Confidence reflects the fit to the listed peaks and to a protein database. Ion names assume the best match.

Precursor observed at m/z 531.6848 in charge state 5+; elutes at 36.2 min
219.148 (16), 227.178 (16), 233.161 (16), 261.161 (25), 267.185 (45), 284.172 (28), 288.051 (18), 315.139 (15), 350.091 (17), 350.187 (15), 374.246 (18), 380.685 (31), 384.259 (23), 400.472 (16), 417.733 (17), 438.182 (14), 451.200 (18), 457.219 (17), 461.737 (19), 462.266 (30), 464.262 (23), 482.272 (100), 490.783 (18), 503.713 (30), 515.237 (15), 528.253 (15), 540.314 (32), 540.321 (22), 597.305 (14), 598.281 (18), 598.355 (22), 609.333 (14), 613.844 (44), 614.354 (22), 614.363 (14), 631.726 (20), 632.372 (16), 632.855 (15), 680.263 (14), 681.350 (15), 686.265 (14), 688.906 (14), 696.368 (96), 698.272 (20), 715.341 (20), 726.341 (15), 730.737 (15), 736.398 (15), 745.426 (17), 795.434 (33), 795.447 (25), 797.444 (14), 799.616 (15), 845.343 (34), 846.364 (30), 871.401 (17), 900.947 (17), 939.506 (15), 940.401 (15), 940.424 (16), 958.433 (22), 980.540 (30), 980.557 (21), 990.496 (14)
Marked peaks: y2 284.17 | y4 482.27 | y5 597.31 | y6 696.37 | y7 795.43 | y8++ 462.27 | y9 980.56 | y9++ 490.78 | y10++ 540.31 | y11++ 613.84 | b2 261.16 | b3 374.25 | y4-H2O 464.26 | a2 233.16 | internal VGKV 384.26
Call: FIIFEEHSQSPLFVGKVVDPTHK
P(correct): 99%
Modifications: none; Elemental formula: C125H188N30O34; Calculated monoisotopic mass: 2653.3904 Da; Precursor mass error: -1.1 ppm; Share of listed intensity explained: 36%; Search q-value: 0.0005; Protein: Alpha-1-antitrypsin 1-5 (Serpina1e, Q00898); Taxon: Mus musculus; Observed mass: 2653.388 Da

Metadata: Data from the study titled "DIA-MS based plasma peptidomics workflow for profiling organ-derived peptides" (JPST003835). In terms of species, the sample is from Mus musculus. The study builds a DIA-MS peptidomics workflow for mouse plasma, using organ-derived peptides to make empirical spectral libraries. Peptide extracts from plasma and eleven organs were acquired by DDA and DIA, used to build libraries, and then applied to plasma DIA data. Recorded for this sample: material: plasma; extract: endogenous peptide extract. These are peptides measured without any protease digest. Spectra were acquired on timsTOF HT.